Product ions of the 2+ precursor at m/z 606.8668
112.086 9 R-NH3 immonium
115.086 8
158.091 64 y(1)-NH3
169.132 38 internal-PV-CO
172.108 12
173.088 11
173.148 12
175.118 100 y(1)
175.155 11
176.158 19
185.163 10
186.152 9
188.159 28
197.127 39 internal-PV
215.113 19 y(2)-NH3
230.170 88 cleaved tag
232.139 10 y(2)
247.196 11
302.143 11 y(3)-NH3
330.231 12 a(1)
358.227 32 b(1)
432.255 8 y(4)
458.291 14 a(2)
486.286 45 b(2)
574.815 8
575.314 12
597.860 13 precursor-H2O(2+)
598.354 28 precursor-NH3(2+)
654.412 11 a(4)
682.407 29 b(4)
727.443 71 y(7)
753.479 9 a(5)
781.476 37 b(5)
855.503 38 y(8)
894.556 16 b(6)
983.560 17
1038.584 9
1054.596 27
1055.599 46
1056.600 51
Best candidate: [+229.1629]-QQPVVISGR
Conf.: high
Modified residues: a TMT 6/10/11-plex tag on the N-terminus; Chemical formula: C50[13C]4H94N15[15N]O15; Share of listed intensity explained: 71%; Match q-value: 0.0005; Source protein: PRA1 family protein (HaLaN_20701, A0A699ZWM2); Protein positions: 113-121; Order not shown by the fragments: P3-V4

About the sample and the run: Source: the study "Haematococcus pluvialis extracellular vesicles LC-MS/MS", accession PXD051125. The study profiles the proteins of extracellular vesicles isolated from the culture medium of the microalga Haematococcus pluvialis at three growth stages (green vegetative motile, green nonmotile, red nonmotile cyst), grown under high light and sodium acetate stress. Two biological replicates per stage were TMT-labelled, pooled, and fractionated by HPLC before LC-MS/MS. Experimental condition: organism: Haematococcus pluvialis; material: extracellular vesicles from culture medium; treatment: high light (350 µmol/m2/s) and sodium acetate (45 mM) stress; extract: exosome protein extraction kit, tryptic peptides; method: TMT labelling, HPLC fractionation, LC-MS/MS. Proteolytic enzyme: trypsin.